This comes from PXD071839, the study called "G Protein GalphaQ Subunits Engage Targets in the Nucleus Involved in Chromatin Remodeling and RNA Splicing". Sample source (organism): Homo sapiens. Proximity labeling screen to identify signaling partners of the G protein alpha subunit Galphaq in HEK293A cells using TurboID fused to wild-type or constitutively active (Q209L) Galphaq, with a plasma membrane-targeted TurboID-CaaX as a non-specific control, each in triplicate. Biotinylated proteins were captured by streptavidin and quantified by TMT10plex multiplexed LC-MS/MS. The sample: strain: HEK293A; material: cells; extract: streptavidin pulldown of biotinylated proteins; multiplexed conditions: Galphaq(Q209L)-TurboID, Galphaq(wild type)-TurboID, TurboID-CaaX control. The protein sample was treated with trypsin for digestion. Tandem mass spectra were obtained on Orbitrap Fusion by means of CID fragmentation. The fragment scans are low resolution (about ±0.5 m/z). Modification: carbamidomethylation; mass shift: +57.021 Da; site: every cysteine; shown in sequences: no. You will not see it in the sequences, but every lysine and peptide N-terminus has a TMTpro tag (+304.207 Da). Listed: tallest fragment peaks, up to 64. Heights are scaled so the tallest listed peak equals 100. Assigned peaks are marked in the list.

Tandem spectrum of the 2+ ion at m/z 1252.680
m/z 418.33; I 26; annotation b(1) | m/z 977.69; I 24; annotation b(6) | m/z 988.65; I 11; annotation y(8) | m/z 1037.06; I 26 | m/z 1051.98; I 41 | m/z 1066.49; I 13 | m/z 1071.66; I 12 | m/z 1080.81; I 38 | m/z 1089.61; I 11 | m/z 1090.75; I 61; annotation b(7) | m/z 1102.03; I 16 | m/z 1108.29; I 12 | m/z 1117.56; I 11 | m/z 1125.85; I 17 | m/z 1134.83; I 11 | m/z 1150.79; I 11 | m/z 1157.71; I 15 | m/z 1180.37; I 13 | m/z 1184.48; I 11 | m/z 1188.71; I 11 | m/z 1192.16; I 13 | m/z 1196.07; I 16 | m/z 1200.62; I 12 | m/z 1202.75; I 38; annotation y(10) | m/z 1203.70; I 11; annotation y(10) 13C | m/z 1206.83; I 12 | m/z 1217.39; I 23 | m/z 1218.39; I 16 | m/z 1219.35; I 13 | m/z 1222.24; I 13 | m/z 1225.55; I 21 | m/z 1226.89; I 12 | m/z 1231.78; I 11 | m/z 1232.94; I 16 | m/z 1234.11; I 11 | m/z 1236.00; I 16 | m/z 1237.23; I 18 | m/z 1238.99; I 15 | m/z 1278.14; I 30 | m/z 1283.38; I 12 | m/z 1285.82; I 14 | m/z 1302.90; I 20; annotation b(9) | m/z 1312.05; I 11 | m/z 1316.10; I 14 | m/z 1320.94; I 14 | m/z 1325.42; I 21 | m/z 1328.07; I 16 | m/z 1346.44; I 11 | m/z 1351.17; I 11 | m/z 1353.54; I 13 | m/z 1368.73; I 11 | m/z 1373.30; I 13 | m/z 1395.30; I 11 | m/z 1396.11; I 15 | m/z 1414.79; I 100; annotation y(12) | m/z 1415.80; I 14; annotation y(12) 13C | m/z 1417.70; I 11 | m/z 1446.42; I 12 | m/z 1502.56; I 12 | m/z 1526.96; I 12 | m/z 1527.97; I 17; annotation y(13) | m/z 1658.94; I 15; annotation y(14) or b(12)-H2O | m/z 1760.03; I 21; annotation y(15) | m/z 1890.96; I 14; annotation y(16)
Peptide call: LPVMTMIPDVDCLLWAIGR (probable, 90%)
Molecular formula: C107[13C]7H187N25[15N]2O29S3; Intensity explained: 32%; Protein match: Glutathione reductase, mitochondrial (GSR, P00390); Residues: 317-335; Taxon: Homo sapiens; Stretches of unproven order: P2-V3, T5-M6, P8-D9, V10-D11, C12-R19